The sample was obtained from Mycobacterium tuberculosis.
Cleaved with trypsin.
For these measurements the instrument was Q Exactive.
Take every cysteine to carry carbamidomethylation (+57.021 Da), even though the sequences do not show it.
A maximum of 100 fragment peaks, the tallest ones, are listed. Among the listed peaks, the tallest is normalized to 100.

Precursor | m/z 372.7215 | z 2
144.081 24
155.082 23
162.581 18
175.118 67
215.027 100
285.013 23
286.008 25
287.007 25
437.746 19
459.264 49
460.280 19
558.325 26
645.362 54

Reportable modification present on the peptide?
Modifications to report: none.

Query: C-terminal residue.
Arginine [R].

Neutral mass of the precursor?
Taking the proton mass 1.00728 off the m/z and then multiplying by 2 gives 743.428 Da.

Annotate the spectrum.
- y1 +R, 175.12
- y4 +GNL, 459.26
- y5 +V, 558.33
- y6 +S, 645.36

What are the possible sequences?
VSVGNLR (confident, 99%)

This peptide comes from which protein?
Malate synthase G (glcB, P9WK17), residues 5 to 11.

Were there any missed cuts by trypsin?
Missed sites: 0.

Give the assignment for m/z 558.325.
m/z 558.325 is identified as y5, representing the last 5 residues (VGNLR), charge 1+.